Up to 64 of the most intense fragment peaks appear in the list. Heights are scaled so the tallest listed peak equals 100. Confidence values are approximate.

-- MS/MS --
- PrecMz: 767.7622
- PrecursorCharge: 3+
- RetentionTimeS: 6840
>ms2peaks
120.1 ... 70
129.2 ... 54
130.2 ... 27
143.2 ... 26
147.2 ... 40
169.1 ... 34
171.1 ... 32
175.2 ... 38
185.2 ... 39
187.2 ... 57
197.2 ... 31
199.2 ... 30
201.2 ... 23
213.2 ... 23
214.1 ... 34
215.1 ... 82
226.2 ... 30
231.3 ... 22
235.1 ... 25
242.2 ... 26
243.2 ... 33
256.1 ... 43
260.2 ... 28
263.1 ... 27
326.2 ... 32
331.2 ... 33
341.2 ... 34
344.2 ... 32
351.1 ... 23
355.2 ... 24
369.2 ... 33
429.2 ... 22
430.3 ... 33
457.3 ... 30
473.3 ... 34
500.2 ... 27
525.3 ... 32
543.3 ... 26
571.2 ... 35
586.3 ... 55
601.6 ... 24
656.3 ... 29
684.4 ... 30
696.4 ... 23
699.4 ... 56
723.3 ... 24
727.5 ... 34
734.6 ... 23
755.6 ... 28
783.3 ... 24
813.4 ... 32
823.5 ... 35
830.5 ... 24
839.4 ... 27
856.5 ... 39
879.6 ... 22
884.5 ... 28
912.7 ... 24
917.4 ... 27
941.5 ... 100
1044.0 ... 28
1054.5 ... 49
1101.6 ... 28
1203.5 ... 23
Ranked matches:
1. VDFDADKLK(+57.02)ENLEALLVALK: possible, 55%
2. VDFDADK(+57.02)LKENLEALLVALK: unlikely, 10%
The peaks do not settle the modification site.
Assignments, assuming the first: 147.2 y1+, 260.2 y2+, 331.2 y3+, 430.3 y4+, 543.3 y5+, 727.5 y7+, 856.5 y8+, 699.4 y12++, 1044.0 y18++, 696.4 y18+++, 1101.6 y19++, 215.1 b2+, 723.3 b12++, 823.5 b14++, 129.2 y1-H2O+, 242.2 y2-H2O+, 525.3 y5-H2O+, 187.2 a2+, 120.1 F immonium

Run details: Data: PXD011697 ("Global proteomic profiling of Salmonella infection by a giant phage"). Species sampled: Salmonella phage SPN3US. Experimental condition: material: cells; medium: M9CA medium with glucose. The digest was prepared with trypsin. Mass spectrometer used: Orbitrap Fusion Lumos. Fragment m/z values are accurate only to about 0.5.